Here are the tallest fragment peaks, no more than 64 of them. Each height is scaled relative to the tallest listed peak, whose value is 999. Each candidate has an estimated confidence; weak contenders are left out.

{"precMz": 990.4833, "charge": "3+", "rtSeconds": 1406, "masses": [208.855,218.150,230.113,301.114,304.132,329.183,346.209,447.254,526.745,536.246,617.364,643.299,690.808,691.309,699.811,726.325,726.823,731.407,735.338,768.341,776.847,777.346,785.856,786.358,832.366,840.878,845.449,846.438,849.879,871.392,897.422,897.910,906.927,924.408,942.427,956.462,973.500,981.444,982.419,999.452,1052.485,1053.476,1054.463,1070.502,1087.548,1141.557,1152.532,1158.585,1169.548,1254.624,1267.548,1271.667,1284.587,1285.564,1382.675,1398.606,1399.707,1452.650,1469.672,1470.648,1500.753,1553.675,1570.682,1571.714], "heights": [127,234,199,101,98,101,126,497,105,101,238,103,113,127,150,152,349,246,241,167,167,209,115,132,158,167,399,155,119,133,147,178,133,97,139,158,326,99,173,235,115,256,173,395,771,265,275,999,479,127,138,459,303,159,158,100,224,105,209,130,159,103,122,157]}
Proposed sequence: QAEQERQEAVDNATQLANQNNGLTQAK
Probability correct: 99%
Alternative assignments: nothing close
Mods: none
Formula: C119H197N41O48
Calculated mass: 2968.4235 Da
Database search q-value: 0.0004
Protein: Myosin motor domain-containing protein (pdam_00004233, A0A3M6UH47)
Peak identities:
* 218.150 = y2
* 346.209 = y3
* 447.254 = y4
* 617.364 = y6
* 731.407 = y7
* 845.449 = y8
* 973.500 = y9
* 1087.548 = y10
* 1158.585 = y11
* 1271.667 = y12
* 1399.707 = y13
* 1500.753 = y14
* 999.452 = b8
* 1070.502 = b9
* 1169.548 = b10
* 1284.587 = b11
* 1398.606 = b12
* 699.811 = b12^2+
* 1469.672 = b13
* 735.338 = b13^2+
* 1570.682 = b14
* 785.856 = b14^2+
* 849.879 = b15^2+
* 329.183 = y3-NH3
* 956.462 = y9-NH3
* 1141.557 = y11-NH3
* 1254.624 = y12-NH3
* 1382.675 = y13-NH3
* 981.444 = b8-H2O
* 982.419 = b8-NH3
* 1052.485 = b9-H2O
* 1053.476 = b9-NH3
* 526.745 = b9-H2O^2+
* 1152.532 = b10-NH3
* 1267.548 = b11-NH3
* 690.808 = b12-H2O^2+
* 691.309 = b12-NH3^2+
* 1452.650 = b13-NH3
* 726.325 = b13-H2O^2+
* 726.823 = b13-NH3^2+
* 1553.675 = b14-NH3
* 776.847 = b14-H2O^2+
* 777.346 = b14-NH3^2+
* 840.878 = b15-H2O^2+
* 897.422 = b16-H2O^2+
* 897.910 = b16-NH3^2+
* 230.113 = int TQ
* 301.114 = int DNA
* 786.358 = b14^2+ isotope

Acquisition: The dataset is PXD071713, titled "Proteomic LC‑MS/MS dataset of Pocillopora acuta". The sample analysed here came from Pocillopora acuta. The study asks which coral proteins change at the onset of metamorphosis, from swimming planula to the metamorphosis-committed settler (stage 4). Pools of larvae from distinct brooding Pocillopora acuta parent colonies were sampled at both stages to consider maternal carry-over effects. Recorded for this sample: material: whole larvae (pool of 10); time: planula larva. Digest: trypsin. Note that the data were acquired on Q Exactive HF with HCD fragmentation.